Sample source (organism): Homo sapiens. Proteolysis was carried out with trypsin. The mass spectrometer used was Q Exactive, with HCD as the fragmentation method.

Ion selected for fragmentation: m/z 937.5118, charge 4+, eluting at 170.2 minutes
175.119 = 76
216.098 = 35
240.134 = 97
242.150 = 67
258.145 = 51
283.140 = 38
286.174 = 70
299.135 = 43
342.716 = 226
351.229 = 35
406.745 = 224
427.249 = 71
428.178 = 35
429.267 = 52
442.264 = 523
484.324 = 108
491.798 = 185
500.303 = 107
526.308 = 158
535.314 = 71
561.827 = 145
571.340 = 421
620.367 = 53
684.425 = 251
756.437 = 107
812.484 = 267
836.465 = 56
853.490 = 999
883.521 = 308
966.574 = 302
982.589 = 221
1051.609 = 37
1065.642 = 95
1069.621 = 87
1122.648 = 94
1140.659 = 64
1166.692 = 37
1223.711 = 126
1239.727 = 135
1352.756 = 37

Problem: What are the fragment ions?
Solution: y1 +R at 175.12 | y4 +PVL at 484.32 | y7 +GQS at 756.44 | y8 +P at 853.49 | y8^2 at 427.25 | y9 +L at 966.57 | y10 +V at 1065.64 | y11 +T at 1166.69 | y12 +G at 1223.71 | y13 +E at 1352.76 | b2 +[TMT6plex]-AQ at 429.27 | b3 +A at 500.30 | b4 +A at 571.34 | b5 +L at 684.43 | b6 +Q at 812.48 | b7 +A at 883.52 | b8 +V at 982.59 | b9 +S at 1069.62 | b10 +A at 1140.66 | b11 +V at 1239.73 | y8-NH3 at 836.47 | b9-H2O at 1051.61 | b10-H2O at 1122.65 | int. QS at 216.10 | int. AVS-H2O at 240.13 | int. LQ at 242.15 | int. AVS at 258.15 | int. PGQ at 283.14 | int. PSN at 299.14 | int. PSNE at 428.18

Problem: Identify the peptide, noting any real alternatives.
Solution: {"[TMT6plex]-AQAALQAVSAVQSGSLALSGGPSNEGTVLPGQSPVLR": "firm, 99%"}

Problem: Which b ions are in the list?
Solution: b2, b3, b4, b5, b6, b7, b8, b9, b10 and b11.

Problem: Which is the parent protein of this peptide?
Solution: Polypyrimidine tract-binding protein 3 (PTBP3, O95758), residues 147 to 183.